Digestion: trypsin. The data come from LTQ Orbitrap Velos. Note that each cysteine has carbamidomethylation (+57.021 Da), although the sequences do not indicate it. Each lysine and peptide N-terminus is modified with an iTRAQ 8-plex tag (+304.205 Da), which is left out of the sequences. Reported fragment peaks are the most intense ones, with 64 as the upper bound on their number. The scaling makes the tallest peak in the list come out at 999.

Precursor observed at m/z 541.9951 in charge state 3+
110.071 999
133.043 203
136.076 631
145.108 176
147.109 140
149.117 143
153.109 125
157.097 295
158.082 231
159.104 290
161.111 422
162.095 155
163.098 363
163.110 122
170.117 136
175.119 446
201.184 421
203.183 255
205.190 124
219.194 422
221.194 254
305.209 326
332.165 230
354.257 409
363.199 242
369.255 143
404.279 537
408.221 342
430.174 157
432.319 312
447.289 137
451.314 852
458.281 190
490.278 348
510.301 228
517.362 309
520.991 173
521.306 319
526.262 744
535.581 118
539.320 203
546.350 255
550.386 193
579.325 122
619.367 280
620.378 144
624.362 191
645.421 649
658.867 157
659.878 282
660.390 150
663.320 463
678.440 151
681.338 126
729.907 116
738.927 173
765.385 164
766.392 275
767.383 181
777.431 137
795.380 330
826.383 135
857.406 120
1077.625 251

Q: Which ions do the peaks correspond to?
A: 451.314 -> y1 +K, 550.386 -> y2 +V, 678.440 -> y3 +Q, 490.278 -> y6++ +PGM[+15.9949], 404.279 -> b1 +V, 517.362 -> b2 +L, 645.421 -> b3 +Q, 458.281 -> y6-CH4SO++, 305.209 -> intact tag

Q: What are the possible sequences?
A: VLQPGM[+15.9949]QVK
Confidence: 0.99
Competing matches: none

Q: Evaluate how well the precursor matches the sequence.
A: The calculated m/z is 541.9953, so the error is -0.3 ppm.